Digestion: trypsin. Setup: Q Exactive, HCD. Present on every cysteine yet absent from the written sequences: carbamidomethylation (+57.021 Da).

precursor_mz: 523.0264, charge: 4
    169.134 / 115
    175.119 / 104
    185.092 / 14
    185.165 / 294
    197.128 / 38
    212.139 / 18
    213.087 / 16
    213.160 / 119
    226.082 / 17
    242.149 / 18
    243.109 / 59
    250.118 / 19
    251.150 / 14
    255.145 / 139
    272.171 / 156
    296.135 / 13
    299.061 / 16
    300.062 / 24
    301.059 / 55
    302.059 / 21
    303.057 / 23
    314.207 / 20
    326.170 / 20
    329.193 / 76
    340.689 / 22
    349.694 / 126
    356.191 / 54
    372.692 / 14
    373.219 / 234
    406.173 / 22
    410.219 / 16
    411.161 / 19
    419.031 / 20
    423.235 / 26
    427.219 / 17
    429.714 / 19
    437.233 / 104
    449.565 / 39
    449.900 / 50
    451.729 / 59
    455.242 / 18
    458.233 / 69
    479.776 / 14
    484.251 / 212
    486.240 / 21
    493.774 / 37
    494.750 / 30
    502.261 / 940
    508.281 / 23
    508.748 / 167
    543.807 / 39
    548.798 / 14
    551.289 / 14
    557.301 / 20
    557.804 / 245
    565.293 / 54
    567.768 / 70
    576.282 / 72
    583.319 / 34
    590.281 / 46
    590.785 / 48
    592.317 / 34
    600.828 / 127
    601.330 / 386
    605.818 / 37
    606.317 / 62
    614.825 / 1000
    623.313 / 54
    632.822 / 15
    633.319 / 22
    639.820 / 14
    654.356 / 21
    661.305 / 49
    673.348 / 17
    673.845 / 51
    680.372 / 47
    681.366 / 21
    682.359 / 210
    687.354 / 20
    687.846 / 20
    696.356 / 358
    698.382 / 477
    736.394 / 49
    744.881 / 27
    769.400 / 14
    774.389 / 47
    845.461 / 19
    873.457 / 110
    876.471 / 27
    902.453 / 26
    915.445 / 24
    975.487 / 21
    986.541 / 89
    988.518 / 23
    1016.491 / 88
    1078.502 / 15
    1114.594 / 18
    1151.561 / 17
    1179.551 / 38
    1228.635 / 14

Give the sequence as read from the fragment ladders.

The neutral mass of the precursor (m/z 523.0264, 4+) is 2088.076 Da.

We read the y series from the C-terminus, starting from water plus a proton (19.018):
y1 175.119: +156.101 = R
y2 272.171: +97.052 = P
y3 373.219: +101.048 = T
y4 502.261: +129.042 = E
y5 601.330: +99.069 = V
y6 698.382: +97.052 = P
y8 975.487: +277.105 = a gap consistent with N + Y
Last y ion to MH+: 1113.60 = an unresolved gap

b series, N-terminal end first, starting from the mass of a proton (1.007):
b2 213.160: +212.153 = a gap consistent with L/I + V
b3 314.207: +101.047 = T
b? 623.313: +309.106 = an unresolved gap
b? 736.394: +113.081 = L/I
b? 873.457: +137.063 = H
b? 986.541: +113.084 = L/I
b? 1114.594: +128.053 = Q
b? 1228.635: +114.041 = N

Between the cleavages of b 1228.635 and y 698.382, by the precursor mass: 163.07 = Y

Sequence with mass gaps: <gap 212.153>T<gap 309.106>LHLQNYPVETPR. L stands for leucine or isoleucine, which have the same mass.

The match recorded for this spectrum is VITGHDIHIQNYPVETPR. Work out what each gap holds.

Gap 212.153 -> VI (212.152)
Gap 309.106 -> GHD (309.107)
The whole peptide comes to 2088.075 Da, against 2088.076 measured.

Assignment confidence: 0.99
Fragment annotation: b11++ = 614.83 | y4 = 502.26 | y6 = 698.38 | y5 = 601.33 | b12++ = 696.36 | a2 = 185.17 | b10++ = 557.80 | y3 = 373.22 | y4-H2O = 484.25 | y2 = 272.17 | y2-NH3 = 255.15 | y6++ = 349.69 | b2 = 213.16 | internal PV-CO = 169.13 | b8 = 873.46 | y1 = 175.12 | b8++ = 437.23 | b9 = 986.54 | b11-NH3++ = 606.32 | internal QN = 243.11 | y3-NH3 = 356.19 | b6 = 623.31 | b7 = 736.39 | y6-H2O = 680.37 | internal PV = 197.13 | b9++ = 493.77 | b11-H2O++ = 605.82 | y5-H2O = 583.32 | b13++ = 744.88 | internal QNY = 406.17 | y6-H2O++ = 340.69 | y8 = 975.49 | b12-NH3++ = 687.85 | b12-H2O++ = 687.35 | b3 = 314.21 | internal PVE = 326.17 | a8 = 845.46 | internal TGHD = 411.16 | internal IQ = 242.15 | b10 = 1114.59 | internal PVET = 427.22 | b11+++ = 410.22 | internal IH = 251.15 | b10-H2O++ = 548.80 | b11 = 1228.64 | internal TGH = 296.14